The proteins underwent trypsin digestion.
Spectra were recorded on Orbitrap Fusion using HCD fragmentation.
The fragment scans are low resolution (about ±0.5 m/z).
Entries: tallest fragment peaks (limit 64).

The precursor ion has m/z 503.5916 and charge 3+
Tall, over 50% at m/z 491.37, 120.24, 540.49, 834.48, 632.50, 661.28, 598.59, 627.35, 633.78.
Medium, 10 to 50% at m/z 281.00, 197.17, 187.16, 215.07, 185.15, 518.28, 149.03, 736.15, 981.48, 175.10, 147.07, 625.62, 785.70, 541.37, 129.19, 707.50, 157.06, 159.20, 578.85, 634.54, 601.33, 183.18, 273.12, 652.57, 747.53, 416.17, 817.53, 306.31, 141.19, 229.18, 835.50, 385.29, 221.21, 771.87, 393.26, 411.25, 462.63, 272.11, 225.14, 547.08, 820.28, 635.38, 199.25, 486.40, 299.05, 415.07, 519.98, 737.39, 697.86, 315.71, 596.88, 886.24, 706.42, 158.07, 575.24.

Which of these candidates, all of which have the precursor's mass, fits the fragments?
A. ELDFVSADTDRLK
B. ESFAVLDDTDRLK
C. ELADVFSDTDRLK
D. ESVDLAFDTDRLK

C, i.e. ELADVFSDTDRLK.

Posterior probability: 0.99
Fragment ions:
imm(F) 120.24
y1-H2O 129.19
y1 147.07
a2 215.07
b2-H2O 225.14
b4-H2O 411.25
y3 416.17
y8(2+) 491.37
y10(2+) 598.59
b11(2+) 625.62
y5 632.50
y11(2+) 633.78
y6 747.53
y7 834.48
y7 iso1 835.50
y8 981.48